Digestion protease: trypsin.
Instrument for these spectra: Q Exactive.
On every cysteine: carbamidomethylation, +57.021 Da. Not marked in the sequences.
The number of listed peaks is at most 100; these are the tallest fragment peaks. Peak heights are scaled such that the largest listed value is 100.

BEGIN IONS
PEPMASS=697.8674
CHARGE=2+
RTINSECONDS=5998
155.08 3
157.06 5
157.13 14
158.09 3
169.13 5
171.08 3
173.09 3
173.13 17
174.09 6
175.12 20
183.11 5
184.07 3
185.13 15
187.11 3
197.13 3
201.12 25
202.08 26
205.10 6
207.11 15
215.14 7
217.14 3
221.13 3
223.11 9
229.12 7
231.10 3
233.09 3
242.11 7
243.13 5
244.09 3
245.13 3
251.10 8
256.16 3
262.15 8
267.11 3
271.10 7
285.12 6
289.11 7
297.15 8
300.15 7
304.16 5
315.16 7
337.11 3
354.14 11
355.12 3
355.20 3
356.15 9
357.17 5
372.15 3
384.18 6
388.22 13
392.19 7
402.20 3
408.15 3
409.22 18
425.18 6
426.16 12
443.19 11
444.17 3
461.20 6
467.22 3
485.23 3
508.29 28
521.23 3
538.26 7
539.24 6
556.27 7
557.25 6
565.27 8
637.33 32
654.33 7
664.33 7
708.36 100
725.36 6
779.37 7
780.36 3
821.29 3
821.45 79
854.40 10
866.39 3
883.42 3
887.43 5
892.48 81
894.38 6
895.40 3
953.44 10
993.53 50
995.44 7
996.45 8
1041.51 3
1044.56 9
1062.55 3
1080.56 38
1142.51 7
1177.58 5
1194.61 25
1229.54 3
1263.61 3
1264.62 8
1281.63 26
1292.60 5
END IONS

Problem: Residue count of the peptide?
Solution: Residue count: 13.

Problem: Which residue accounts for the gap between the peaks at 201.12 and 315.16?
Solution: Gap 114.04: asparagine (N), residue mass 114.04.

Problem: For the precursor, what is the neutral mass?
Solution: 1393.720 Da, where the mass equals 2 times (m/z − 1.00728).

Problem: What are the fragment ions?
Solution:
- y1, 175.12
- y2, 262.15
- y3, 409.22
- y4, 508.29
- y5, 637.33
- y6, 708.36
- y7, 821.45
- y8, 892.48
- y9, 993.53
- y10, 1080.56
- y11, 1194.61
- y12, 1281.63
- b2, 201.12
- b3, 315.16
- b4, 402.20
- b9, 887.43
- y1-NH3, 158.09
- y2-NH3, 245.13
- y3-NH3, 392.19
- y10-H2O, 1062.55
- y11-NH3, 1177.58
- y12-H2O, 1263.61
- y12-NH3, 1264.62
- b2-H2O, 183.11
- b3-H2O, 297.15
- b4-H2O, 384.18
- b5-H2O, 485.23
- b6-H2O, 556.27
- b6-NH3, 557.25
- a2, 173.13
- internal TA-H2O, 155.08
- internal AI-CO, 157.13
- internal TA, 173.09
- internal SN-CO, 174.09
- internal SN-H2O, 184.07
- internal AI, 185.13
- internal SN, 202.08
- internal EV, 229.12
- internal AIA, 256.16
- internal SNS-H2O, 271.10
- internal SNS, 289.11
- internal AEV, 300.15

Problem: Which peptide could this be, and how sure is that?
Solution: ISNSTAIAEVFSR (prob. 0.99)

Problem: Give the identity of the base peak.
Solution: m/z 708.36 is due to y6, that is, the last 6 residues (AEVFSR), charge 1+.

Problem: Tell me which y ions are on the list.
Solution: y1, y2, y3, y4, y5, y6, y7, y8, y9, y10, y11 and y12.

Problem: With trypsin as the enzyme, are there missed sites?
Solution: No missed sites.

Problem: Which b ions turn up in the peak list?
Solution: b2, b3, b4 and b9.